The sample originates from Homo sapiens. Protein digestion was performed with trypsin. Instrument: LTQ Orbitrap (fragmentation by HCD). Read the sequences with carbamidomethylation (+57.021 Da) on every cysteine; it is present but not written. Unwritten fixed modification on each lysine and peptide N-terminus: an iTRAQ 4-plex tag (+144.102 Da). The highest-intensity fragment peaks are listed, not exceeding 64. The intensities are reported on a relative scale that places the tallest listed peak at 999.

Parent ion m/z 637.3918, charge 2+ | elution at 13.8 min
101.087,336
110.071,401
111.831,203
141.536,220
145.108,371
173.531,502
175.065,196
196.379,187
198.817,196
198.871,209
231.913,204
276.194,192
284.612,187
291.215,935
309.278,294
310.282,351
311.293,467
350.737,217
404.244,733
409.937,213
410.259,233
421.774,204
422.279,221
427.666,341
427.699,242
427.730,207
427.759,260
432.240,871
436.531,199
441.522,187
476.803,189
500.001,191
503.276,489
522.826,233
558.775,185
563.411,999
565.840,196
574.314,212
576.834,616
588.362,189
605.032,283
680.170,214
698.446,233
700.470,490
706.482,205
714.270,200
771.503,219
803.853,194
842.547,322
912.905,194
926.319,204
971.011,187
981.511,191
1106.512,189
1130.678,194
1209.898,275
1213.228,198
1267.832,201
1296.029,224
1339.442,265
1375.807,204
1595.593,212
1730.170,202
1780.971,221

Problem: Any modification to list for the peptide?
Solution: No, nothing to report.

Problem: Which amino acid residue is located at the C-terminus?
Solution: K (lysine).

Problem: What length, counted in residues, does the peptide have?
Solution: It contains 8 residues.

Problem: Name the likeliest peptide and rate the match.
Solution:
1. MGVAAHKK, 99%

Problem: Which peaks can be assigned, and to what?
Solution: H immonium at 110.07 | whole tag at 145.11 | y(1) at 291.22 | a(3) at 404.24 | y(5)(2+) at 421.77 | y(5)(2+) iso1 at 422.28 | b(3) at 432.24 | b(4) at 503.28 | y(2) at 563.41 | b(5) at 574.31 | y(3) at 700.47 | y(4) at 771.50 | y(5) at 842.55

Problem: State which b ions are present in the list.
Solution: b3, b4 and b5.

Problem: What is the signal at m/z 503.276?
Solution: That's b(4) at m/z 503.276, in other words the first 4 residues (MGVA), charge 1+.

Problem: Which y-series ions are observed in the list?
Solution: y1, y2, y3, y4 and y5.